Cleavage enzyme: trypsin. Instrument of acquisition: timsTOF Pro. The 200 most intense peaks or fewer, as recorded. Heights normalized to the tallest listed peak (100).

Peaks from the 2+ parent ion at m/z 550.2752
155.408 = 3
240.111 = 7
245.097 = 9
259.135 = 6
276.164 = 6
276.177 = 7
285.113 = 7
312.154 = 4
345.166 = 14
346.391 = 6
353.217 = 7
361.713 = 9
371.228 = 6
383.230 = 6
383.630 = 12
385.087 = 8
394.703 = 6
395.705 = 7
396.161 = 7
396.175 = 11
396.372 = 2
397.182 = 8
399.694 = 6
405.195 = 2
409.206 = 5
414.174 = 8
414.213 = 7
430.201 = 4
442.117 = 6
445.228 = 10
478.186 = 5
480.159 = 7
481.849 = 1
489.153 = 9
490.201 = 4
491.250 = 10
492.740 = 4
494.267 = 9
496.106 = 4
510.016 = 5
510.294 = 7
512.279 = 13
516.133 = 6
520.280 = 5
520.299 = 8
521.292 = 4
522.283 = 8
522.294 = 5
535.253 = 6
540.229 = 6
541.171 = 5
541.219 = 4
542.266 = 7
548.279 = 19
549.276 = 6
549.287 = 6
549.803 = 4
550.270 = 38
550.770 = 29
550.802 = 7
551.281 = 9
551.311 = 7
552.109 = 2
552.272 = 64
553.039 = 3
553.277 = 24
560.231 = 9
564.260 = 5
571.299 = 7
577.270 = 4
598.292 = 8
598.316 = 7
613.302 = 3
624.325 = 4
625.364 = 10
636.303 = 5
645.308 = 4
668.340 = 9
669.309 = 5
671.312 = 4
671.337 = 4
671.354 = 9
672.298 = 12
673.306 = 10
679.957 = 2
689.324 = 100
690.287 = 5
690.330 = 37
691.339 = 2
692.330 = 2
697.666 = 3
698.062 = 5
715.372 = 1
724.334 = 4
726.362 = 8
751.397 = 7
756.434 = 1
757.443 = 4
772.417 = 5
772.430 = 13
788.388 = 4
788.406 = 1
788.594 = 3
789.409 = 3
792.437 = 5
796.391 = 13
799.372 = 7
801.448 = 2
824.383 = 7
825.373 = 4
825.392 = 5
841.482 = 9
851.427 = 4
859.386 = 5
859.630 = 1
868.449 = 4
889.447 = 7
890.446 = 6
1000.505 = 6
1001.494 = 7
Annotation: y2 +TR 276.164, y4 +FE 552.272, y5 +H 689.324, y5++ 345.166, y6 +V 788.406, y6++ 394.703, b3 +(-17.03)-QSL 312.154, b5 +VH 548.279, b7 +FE 824.383, y2-NH3 259.135, y4-NH3 535.253, y5-H2O 671.312, y5-NH3 672.298, a5 520.280, a7 796.391, prec++ 550.270, internal HFE-H2O 396.161, internal HFE 414.174, b5 isotope 549.287, prec++ isotope 550.770, y4 isotope 553.277, y5-NH3 isotope 673.306, y5 isotope 690.330, y5 2nd isotope 691.339, b7 isotope 825.392
Ranking:
- (-17.03)-QSLVHFETR (prob. 85%)
Mods: cyclisation to pyroglutamate on the N-terminus | Molecular formula: C49H74N14O15 | Theoretical neutral mass: 1098.5458 Da | Precursor error: -9.1 ppm | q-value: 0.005 | Precursor neutral mass: 1098.536 Da | Order not shown by the fragments: Q1-L3, F6-E7, T8-R9